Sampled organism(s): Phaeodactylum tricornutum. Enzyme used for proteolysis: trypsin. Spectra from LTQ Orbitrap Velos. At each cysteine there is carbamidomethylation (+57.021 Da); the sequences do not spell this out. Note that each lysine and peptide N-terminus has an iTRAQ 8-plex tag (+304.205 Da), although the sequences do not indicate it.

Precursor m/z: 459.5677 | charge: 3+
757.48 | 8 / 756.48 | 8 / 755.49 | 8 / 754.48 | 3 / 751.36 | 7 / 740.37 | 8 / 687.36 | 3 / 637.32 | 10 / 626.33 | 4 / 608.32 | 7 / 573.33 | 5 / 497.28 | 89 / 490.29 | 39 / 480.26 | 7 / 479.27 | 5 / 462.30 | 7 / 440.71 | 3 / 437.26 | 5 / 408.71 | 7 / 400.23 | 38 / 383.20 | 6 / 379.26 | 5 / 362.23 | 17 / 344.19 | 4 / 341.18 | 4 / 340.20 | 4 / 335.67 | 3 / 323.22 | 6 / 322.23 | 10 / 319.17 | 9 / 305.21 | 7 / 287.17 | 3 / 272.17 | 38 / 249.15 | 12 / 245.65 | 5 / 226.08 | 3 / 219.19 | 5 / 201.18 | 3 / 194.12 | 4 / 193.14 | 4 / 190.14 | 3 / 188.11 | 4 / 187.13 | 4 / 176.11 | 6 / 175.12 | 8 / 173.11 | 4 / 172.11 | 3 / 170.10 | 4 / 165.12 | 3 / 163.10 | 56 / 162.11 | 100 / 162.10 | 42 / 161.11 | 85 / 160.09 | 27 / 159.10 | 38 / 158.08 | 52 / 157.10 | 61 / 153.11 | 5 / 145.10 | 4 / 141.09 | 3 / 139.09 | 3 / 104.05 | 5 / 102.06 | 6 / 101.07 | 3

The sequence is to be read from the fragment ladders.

The precursor ion at m/z 459.5677 carries charge 3+, so its neutral mass is 1375.681 Da.

Start at 19.018 (water plus a proton) and follow the y series from the C-terminus:
y1 175.12: +156.10 = R
y? 400.23: +225.11 = a gap (could be P + Q, in either order)
y? 497.28: +97.05 = P
y? 626.33: +129.05 = E
y? 740.37: +114.04 = N
MH+ - last y ion: 636.32 = an unresolved gap

Starting from a proton (1.007), the b series reads from the N-terminus:
b1 362.23: +361.22 = G with the terminal +304.21
b2 490.29: +128.06 = Q
b3 637.32: +147.03 = M(+15.99)
b4 751.36: +114.04 = N

These singly charged ions give only part of the sequence: GQM(+15.99)NEP<225.11>R.

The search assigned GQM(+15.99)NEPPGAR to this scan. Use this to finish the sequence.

225.11 Da is PGA, whose residues add up to 225.111.
The peptide's calculated mass is 1375.682 Da.

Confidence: 0.99
Assigned peaks: y1+ +R 175.12; y4+ +PGA 400.23; y5+ +P 497.28; y5++ 249.15; y6+ +E 626.33; y7+ +N 740.37; b1+ +G 362.23; b2+ +Q 490.29; b3+ +M(+15.99) 637.32; b4+ +N 751.36; y4-NH3+ 383.20; y5-NH3+ 480.26; y6-H2O+ 608.32; b3-CH4SO+ 573.33; a2+ 462.30; imm(Q) 101.07; imm(E) 102.06; imm(M) 104.05